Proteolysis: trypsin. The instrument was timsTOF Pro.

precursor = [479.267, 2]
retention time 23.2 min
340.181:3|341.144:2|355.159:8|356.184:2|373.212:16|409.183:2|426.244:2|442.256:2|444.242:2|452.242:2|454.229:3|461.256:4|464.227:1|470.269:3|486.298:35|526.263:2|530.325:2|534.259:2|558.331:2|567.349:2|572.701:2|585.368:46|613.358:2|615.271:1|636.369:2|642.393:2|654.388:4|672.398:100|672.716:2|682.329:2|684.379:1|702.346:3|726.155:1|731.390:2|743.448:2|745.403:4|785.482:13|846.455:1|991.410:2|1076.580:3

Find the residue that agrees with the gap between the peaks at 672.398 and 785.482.
The two peaks differ by 113.084; this matches leucine or isoleucine (L/I), residue mass 113.084.

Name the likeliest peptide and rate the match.
GDLSVLPTR
Certainty: 0.99
Other contenders: none in contention

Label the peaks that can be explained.
355.16 (b4-H2O), 356.18 (y3-NH3), 373.21 (y3), 454.23 (b5-H2O), 470.27 (p-H2O^2), 486.30 (y4), 567.35 (y5-H2O), 585.37 (y5), 654.39 (y6-H2O), 672.40 (y6), 785.48 (y7)

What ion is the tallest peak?
m/z 672.398 corresponds to y6, i.e. the last 6 residues (SVLPTR), charge 1+.

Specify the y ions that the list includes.
y3, y4, y5, y6 and y7.

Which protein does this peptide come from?
Pyruvate carboxylase (PDIGIT_LOCUS14674, A0A9W4UVI6), residues 1046 to 1054.

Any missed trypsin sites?
No.